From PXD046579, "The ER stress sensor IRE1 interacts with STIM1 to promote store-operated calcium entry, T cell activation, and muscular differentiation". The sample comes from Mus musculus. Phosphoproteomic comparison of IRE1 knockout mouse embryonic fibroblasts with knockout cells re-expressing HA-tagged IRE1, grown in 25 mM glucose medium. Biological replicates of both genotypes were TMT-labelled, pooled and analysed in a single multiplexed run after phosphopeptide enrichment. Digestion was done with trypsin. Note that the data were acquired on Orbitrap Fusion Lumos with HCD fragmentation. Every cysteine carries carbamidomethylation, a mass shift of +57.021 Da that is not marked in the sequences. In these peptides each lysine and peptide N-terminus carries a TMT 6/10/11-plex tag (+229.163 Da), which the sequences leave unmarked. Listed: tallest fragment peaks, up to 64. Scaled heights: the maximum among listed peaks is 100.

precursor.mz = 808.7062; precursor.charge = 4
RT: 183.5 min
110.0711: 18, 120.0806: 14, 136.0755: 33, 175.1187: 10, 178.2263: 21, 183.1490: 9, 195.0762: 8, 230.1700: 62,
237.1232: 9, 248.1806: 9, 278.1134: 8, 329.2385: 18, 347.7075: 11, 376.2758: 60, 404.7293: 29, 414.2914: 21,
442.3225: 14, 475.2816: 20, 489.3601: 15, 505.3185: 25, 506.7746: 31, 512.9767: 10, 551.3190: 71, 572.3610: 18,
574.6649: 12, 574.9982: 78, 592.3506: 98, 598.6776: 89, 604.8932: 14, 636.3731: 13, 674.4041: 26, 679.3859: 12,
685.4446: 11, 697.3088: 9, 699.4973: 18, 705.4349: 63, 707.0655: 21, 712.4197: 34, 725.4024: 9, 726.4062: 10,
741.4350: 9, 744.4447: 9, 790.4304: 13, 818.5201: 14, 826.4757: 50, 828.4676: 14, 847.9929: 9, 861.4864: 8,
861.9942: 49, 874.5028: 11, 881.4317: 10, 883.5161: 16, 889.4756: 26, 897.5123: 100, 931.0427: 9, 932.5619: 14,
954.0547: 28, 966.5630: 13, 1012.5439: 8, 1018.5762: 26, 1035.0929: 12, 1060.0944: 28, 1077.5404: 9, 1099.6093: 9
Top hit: VSVGIHKEDIDAAIETYNLLSEK
ID confidence: near certain, 99%
Formula: C136[13C]12H242N31[15N]3O45
Precursor error: -1.5 ppm
Bonds covered: 16 of 22
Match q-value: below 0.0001
Source protein: Ribonucleoside-diphosphate reductase large subunit (Rrm1, P07742)
Position in protein: 174-196
Fragment ions:
* 376.28 = y1
* 505.32 = y2
* 592.35 = y3
* 705.43 = y4
* 818.52 = y5
* 932.56 = y6
* 329.24 = b1
* 572.36 = b4
* 685.44 = b5
* 712.42 = b9++
* 475.28 = b9+++
* 512.98 = b10+++
* 826.48 = b11++
* 551.32 = b11+++
* 861.99 = b12++
* 575.00 = b12+++
* 897.51 = b13++
* 598.68 = b13+++
* 954.05 = b14++
* 636.37 = b14+++
* 1018.58 = b15++
* 679.39 = b15+++
* 1060.09 = b16-H2O++
* 278.11 = int YN
* 110.07 = imm(H)
* 136.08 = imm(Y)
* 230.17 = whole tag